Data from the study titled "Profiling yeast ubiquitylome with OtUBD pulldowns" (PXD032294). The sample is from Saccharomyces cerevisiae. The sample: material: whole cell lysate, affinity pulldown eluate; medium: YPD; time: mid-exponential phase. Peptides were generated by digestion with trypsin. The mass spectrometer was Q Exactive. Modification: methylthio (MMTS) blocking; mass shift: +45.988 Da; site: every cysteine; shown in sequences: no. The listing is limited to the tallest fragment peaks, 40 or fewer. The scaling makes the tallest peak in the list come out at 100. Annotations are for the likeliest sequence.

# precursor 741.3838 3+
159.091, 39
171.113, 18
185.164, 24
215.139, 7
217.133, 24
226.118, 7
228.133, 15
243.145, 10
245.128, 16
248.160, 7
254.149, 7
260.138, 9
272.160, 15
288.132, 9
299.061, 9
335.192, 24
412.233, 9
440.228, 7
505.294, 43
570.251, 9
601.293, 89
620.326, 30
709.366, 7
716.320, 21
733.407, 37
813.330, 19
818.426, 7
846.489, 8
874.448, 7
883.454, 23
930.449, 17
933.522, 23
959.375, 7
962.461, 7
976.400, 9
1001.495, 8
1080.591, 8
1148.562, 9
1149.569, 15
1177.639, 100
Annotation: 159.091 is immonium W | 171.113 is b_2 | 217.133 is internal-PF-28 | 243.145 is internal-NK | 245.128 is internal-PF | 248.160 is y_2 | 254.149 is b_3-18 | 260.138 is internal-TW-28 | 272.160 is b_3 | 288.132 is internal-TW | 335.192 is y_3 | 440.228 is b_4-18 | 505.294 is y_5 | 620.326 is y_6 | 733.407 is y_7 | 818.426 is y_15^2 | 846.489 is y_8 | 874.448 is y_16-17^2 | 933.522 is y_9 | 1080.591 is y_10 | 1177.639 is y_11
Best hit: LGTWETDNKPFSIIDGLSTK (prob. 99%)
Modified residues: none
Bond coverage: 12 of 19
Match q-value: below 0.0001
Species: Saccharomyces cerevisiae
Residues the ladder does not order: L1-G2, W4-E5, T6-K9, G16-L17, T19-K20